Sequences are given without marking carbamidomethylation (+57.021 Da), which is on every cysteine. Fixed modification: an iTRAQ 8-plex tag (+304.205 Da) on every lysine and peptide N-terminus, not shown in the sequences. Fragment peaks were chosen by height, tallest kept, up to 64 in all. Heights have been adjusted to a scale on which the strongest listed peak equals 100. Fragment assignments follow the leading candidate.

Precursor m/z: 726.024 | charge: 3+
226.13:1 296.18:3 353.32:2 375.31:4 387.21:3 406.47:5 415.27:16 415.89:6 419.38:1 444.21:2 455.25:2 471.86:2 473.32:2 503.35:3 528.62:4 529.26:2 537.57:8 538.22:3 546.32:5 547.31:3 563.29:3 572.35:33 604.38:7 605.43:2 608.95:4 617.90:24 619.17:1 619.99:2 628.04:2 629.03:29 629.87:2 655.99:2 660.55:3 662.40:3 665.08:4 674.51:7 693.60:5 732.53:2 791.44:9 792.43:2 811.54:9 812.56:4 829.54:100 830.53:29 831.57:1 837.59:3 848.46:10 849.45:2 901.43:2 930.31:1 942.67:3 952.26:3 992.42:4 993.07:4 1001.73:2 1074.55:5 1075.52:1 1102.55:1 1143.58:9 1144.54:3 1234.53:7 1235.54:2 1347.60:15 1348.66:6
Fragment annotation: 375.31 y3, 503.35 y4, 604.38 y5, 732.53 y6, 829.54 y7, 415.27 y7^2+, 942.67 y8, 665.08 y11^2+, 693.60 y12^2+, 662.40 b3, 791.44 b4, 848.46 b5, 1074.55 b7, 1234.53 b8, 617.90 b8^2+, 1347.60 b9, 674.51 b9^2+, 837.59 b12^2+, 811.54 y7-H2O, 608.95 b8-H2O^2+, 605.43 y5 isotope, 792.43 b4 isotope, 830.53 y7 isotope, 849.45 b5 isotope, 1075.52 b7 isotope, 1235.54 b8 isotope, 1348.66 b9 isotope
Peptide matches:
* NQDEGPECIPQTQTVR: 0.99
Explained intensity: 63%
Cleavages seen: 10 of 15
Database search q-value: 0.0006
Residues whose order the peaks leave open: N1-D3, P6-E7, T14-R16

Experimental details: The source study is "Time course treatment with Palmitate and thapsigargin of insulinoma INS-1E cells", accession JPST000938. Derived from Rattus rattus. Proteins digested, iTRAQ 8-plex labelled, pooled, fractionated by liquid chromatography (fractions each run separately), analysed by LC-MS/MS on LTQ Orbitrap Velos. The sample was digested using trypsin. The spectra come from LTQ Orbitrap Velos, and fragmentation was by CID. MS2 resolution: low (0.5 m/z tolerance).